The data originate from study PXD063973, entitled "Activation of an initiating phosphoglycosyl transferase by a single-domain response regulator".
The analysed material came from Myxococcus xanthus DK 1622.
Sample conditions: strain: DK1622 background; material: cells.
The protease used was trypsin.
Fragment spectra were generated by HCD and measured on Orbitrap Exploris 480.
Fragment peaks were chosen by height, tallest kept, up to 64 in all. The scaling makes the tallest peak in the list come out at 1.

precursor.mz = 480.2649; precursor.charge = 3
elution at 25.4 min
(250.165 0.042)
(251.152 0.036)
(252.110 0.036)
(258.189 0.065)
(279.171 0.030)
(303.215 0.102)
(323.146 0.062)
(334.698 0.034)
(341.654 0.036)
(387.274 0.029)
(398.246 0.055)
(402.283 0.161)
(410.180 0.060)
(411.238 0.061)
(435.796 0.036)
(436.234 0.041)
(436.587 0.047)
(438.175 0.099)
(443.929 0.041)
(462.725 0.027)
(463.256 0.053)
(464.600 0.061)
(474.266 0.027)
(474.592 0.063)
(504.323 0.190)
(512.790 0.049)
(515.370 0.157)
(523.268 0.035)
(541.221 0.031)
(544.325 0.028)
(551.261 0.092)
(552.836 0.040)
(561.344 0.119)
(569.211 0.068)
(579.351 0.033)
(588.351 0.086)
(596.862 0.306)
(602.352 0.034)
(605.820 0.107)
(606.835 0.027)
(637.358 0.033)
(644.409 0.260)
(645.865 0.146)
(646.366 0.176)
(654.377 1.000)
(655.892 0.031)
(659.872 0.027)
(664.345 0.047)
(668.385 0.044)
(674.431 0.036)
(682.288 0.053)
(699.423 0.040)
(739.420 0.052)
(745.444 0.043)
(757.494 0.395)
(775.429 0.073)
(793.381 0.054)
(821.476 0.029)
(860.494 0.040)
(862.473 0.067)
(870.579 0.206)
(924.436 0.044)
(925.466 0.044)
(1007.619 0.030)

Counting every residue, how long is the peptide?
12 residues in total.

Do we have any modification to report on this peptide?
The answer is no.

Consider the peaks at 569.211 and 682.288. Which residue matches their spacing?
They sit 113.077 apart, and that matches leucine or isoleucine (L/I) (residue mass 113.084).

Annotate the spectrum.
m/z 303.215: y2 +KR
m/z 402.283: y3 +V
m/z 515.370: y4 +L
m/z 258.189: y4++
m/z 644.409: y5 +E
m/z 757.494: y6 +L
m/z 870.579: y7 +L
m/z 435.796: y7++
m/z 504.323: y8++ +H
m/z 561.344: y9++ +N
m/z 596.862: y10++ +A
m/z 398.246: y10+++
m/z 654.377: y11++ +D
m/z 436.587: y11+++
m/z 569.211: b5
m/z 682.288: b6 +L
m/z 341.654: b6++
m/z 924.436: b8 +LE
m/z 462.725: b8++
m/z 552.836: y9-NH3++
m/z 588.351: y10-NH3++
m/z 645.865: y11-NH3++
m/z 541.221: a5
m/z 474.266: prec-H2O+++
m/z 474.592: prec-NH3+++
m/z 251.152: internal-HL
m/z 252.110: internal-NH
m/z 323.146: internal-ANH
m/z 436.234: internal-ANHL
m/z 438.175: internal-DANH
m/z 646.366: y11-NH3++ 13C

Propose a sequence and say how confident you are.
MDANHLLELVKR
P(correct): 0.99
Competing matches: none